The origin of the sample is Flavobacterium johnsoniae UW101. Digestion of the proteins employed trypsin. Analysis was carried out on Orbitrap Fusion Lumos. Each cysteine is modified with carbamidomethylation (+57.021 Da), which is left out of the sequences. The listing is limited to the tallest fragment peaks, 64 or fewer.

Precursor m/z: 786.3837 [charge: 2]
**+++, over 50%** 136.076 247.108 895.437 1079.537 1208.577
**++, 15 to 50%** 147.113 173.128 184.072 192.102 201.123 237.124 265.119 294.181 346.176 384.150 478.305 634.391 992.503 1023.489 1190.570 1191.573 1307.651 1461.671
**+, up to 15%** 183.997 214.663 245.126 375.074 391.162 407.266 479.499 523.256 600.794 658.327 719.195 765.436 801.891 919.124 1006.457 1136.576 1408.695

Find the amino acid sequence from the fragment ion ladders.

Charge 2+ and m/z 786.3837 put the neutral mass of the precursor at 1570.753 Da.

y series | from C-terminus | start H2O + H+ (19.018):
y1 147.113: +128.095 = K
y2 294.181: +147.068 = F
y3 407.266: +113.085 = L/I
y4 478.305: +71.039 = A
y ion 634.391: +156.086 = a gap, perhaps R, or G + V
y ion 992.503: +358.112 = an unresolved gap
y ion 1079.537: +87.034 = S
y ion 1208.577: +129.040 = E
y ion 1307.651: +99.074 = V
y ion 1408.695: +101.044 = T
MH+ minus the last y ion: 163.07 = Y

Result: YTVES[gap 358.112][gap 156.086]ALFK, incomplete where a mass is shown. L stands for leucine or isoleucine, which have the same mass.

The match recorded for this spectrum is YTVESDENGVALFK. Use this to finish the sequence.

358.112: DEN, 358.112 by calculation
156.086: GV, 156.090 by calculation
Calculated mass 1570.752 Da; observed 1570.753 Da.

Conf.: 99%
Peak assignments: immonium Y 136.08; y1 147.11; int. TV-CO 173.13; int. TV 201.12; a2 237.12; b2-H2O 247.11; b2 265.12; y2 294.18; b3-H2O 346.18; y3 407.27; y4 478.31; y6 634.39; y9 992.50; y10 1079.54; y11-H2O 1190.57; y11-H2O iso1 1191.57; y11 1208.58; y12 1307.65; y13 1408.70